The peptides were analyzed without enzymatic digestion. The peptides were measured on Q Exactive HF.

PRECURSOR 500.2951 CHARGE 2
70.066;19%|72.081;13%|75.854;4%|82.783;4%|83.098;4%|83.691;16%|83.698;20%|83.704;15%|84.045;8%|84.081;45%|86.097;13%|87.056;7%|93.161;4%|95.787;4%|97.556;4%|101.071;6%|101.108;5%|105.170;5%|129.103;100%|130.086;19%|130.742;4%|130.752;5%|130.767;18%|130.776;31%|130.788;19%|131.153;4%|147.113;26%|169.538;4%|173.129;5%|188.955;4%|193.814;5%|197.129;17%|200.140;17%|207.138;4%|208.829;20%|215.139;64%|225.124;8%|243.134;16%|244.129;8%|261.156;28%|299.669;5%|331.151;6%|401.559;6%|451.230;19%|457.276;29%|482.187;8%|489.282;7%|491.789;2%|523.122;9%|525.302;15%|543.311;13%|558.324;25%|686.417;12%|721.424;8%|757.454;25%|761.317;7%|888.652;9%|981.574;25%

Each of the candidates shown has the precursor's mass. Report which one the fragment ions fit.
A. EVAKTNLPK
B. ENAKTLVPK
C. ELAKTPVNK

The answer is C, ELAKTPVNK.

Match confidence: confident
What each peak is: [(70.066, "imm P"), (72.081, "imm V"), (84.045, "imm E-H2O"), (84.081, "imm K-NH3"), (86.097, "imm L/I"), (87.056, "imm N"), (101.108, "imm K"), (129.103, "y_1-H2O"), (130.086, "y_1-NH3"), (147.113, "y_1"), (197.129, "internal PV"), (200.140, "internal AK"), (215.139, "a_2"), (225.124, "b_2-H2O"), (243.134, "b_2"), (244.129, "y_2-NH3"), (261.156, "y_2"), (457.276, "y_4"), (525.302, "b_5-H2O"), (543.311, "b_5"), (558.324, "y_5"), (686.417, "y_6"), (721.424, "b_7-H2O"), (757.454, "y_7")]